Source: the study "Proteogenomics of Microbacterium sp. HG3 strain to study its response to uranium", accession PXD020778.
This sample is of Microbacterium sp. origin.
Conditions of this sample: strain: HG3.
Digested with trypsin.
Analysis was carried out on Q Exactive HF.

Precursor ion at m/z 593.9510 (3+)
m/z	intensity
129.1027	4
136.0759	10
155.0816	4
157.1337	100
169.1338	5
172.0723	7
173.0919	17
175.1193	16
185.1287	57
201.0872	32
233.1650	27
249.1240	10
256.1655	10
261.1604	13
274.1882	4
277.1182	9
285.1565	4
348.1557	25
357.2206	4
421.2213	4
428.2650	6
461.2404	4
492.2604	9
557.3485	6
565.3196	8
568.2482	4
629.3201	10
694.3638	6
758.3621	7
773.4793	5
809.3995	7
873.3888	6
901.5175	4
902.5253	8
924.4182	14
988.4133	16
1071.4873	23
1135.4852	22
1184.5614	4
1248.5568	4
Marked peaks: a2 157.1337, internal AE-CO 173.0919, y1 175.1193, b2 185.1287, internal AE 201.0872, internal FL-CO 233.1650, internal EF-CO 249.1240, b3 256.1655, internal FL 261.1604, y2 274.1882, internal EF 277.1182, internal AEF 348.1557, y3 421.2213, y4-CH4SO 428.2650, internal LAEF 461.2404, y4 492.2604, y5-CH4SO 565.3196, y9^2 568.2482, y5 629.3201, y6-CH4SO 694.3638, y6 758.3621, y7 873.3888, y8-CH4SO 924.4182, y8 988.4133, y9-CH4SO 1071.4873, y9 1135.4852
Peptide matches:
1. ALAEFLFDDEHAM(ox)VR (prob. 99%)
Mods: oxidation on M13
Error: +0.8 ppm
Bond coverage: 11 of 14
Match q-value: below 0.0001
Precursor neutral mass: 1778.831 Da